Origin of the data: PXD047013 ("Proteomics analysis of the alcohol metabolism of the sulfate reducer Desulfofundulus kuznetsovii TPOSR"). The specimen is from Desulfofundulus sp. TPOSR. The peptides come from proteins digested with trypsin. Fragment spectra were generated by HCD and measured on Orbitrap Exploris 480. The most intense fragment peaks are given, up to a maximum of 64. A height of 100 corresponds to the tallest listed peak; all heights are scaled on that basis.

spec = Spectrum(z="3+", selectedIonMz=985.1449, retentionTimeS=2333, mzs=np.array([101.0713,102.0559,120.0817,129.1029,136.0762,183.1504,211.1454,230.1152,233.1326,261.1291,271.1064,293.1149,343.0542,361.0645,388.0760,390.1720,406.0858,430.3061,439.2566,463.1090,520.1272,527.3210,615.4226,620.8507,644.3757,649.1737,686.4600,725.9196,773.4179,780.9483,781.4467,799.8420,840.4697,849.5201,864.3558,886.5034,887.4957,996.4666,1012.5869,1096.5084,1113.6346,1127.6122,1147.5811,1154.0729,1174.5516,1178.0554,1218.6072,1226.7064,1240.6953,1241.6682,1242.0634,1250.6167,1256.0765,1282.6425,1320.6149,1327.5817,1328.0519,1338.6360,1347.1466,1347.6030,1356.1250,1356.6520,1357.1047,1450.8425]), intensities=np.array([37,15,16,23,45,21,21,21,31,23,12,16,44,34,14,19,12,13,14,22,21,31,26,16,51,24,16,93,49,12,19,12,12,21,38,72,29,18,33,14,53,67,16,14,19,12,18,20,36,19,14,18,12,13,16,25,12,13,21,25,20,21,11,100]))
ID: M(+15.99)LEQEM(+15.99)NNRYGAEEIQVLEGLEAVR 0.90
Mods: oxidation on M1 and oxidation on M6
Chemical formula: C123H201N35O45S2
Monoisotopic mass: 2952.3957 Da
Intensity explained: 33%
Bond coverage: 10 of 24
Source protein: DNA gyrase subunit B (gyrB, A0A1M6D121)
Location: 1-25
Neutral mass: 2952.413 Da
Labelled peaks:
644.3757: y6
773.4179: y7
886.5034: y8
1113.6346: y10
1226.7064: y11
1154.0729: y20++
1218.6072: y21++
1282.6425: y22++
1347.1466: y23++
261.1291: b2
390.1720: b3
799.8420: b13++
864.3558: b14++
1338.6360: y23-NH3++
233.1326: a2
101.0713: immonium Q
102.0559: immonium E
136.0762: immonium Y